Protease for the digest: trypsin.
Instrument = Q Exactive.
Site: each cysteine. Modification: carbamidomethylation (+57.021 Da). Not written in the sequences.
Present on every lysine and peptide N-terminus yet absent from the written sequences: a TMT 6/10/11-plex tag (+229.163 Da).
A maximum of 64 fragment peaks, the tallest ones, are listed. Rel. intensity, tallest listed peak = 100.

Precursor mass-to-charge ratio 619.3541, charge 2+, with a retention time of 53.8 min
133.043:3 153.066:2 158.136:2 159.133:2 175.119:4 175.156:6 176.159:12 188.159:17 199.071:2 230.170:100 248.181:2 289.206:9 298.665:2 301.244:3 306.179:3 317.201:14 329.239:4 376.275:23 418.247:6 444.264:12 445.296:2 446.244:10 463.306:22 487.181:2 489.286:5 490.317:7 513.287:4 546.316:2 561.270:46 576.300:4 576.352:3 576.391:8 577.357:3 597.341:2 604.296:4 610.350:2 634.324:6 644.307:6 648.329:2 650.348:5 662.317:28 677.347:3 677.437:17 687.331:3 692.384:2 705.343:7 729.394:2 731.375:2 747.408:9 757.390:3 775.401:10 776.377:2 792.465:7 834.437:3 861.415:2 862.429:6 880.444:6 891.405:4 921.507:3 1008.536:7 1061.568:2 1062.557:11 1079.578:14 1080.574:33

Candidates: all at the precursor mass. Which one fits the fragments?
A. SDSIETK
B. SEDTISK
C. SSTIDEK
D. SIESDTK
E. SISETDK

The peptide is SEDTISK (B).

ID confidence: 90%
Next best: SEDTLSK (5%)
Fragment matches (top candidate):
y1 376.275
y2 463.306
y3 576.391
y4 677.437
y5 792.465
y6 921.507
b1 317.201
b2 446.244
b3 561.270
b4 662.317
b5 775.401
b6 862.429
y2-H2O 445.296
b4-H2O 644.307
b5-H2O 757.390
a1 289.206
a2 418.247
a4 634.324
a5 747.408
a6 834.437
parent-H2O++ 610.350
intact tag 230.170